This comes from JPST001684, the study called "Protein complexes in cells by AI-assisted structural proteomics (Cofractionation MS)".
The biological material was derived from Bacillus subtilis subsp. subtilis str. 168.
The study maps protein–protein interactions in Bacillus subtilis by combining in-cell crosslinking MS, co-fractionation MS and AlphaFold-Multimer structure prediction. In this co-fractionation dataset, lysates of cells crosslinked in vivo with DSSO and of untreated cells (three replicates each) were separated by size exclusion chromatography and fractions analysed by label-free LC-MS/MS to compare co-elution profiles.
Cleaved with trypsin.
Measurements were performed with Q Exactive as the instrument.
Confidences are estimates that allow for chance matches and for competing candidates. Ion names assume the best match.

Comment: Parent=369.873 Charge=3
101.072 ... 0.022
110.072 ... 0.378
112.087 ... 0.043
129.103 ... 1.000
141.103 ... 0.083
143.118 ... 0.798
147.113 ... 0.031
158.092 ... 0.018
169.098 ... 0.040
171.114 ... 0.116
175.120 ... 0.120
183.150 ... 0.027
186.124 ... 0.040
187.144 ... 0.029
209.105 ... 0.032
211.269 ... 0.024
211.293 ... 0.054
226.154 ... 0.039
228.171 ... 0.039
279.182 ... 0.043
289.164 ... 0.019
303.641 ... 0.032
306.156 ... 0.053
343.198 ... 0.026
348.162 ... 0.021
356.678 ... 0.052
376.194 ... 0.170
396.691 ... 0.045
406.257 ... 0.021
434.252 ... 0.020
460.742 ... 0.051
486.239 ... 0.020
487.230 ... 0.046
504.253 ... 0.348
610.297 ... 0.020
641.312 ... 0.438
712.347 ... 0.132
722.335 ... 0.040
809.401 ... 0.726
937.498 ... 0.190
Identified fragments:
175.120  y1 +R
289.164  y2 +N
376.194  y3 +S
504.253  y4 +Q
641.312  y5 +H
712.347  y6 +A
356.678  y6 2+
809.401  y7 +P
937.498  y8 +K
171.114  b2 +AV
158.092  y1-NH3
486.239  y4-H2O
487.230  y4-NH3
348.162  y6-NH3 2+
396.691  y7-NH3 2+
460.742  y8-NH3 2+
141.103  b3-H2O 2+
143.118  a2
169.098  internal-PA
209.105  internal-AH
226.154  internal-KP
228.171  internal-VK
306.156  internal-PAH
434.252  internal-KPAH
101.072  immonium Q
110.072  immonium H
112.087  immonium R-NH3
Top candidate: AVKPAHQSNR [0.99]
Mods: none | Elemental formula: C46H78N18O14 | Intensity explained: 75% | Bond coverage: 8 of 9 | Protein match: Putative NAD(P)H nitroreductase YodC (yodC, P81102) | Residues: 183-192